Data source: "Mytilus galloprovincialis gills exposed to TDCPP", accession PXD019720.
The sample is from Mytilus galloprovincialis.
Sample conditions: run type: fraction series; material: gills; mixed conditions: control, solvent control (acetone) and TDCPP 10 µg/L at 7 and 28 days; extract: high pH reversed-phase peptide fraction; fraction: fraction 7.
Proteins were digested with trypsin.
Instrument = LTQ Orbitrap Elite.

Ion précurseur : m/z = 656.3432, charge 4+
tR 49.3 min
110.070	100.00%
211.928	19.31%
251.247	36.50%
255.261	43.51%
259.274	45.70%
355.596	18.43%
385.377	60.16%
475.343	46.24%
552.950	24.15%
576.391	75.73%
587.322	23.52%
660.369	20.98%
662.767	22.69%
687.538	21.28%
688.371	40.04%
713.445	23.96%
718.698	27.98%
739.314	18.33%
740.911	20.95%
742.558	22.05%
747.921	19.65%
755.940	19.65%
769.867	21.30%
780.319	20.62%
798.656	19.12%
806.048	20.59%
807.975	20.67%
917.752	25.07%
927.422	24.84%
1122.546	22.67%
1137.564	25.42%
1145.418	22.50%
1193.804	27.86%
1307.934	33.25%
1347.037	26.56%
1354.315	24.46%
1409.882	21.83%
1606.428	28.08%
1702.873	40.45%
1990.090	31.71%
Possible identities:
- [TMT6plex]-DIETHGGTSHASVEGTTHTVK[TMT6plex]: 0.90
Error: -0.5 ppm; Share of listed intensity explained: 26%; Backbone bonds with an ion: 5 of 20; Source protein: Plastin-3 (MGAL_10B016256, A0A8B6C763); Location: 99-119; Taxon: Mytilus galloprovincialis
What each peak is: Imm-H at 110.070, y2 at 475.343, y3 at 576.391, b3 at 587.322, b4 at 688.371, y4 at 713.445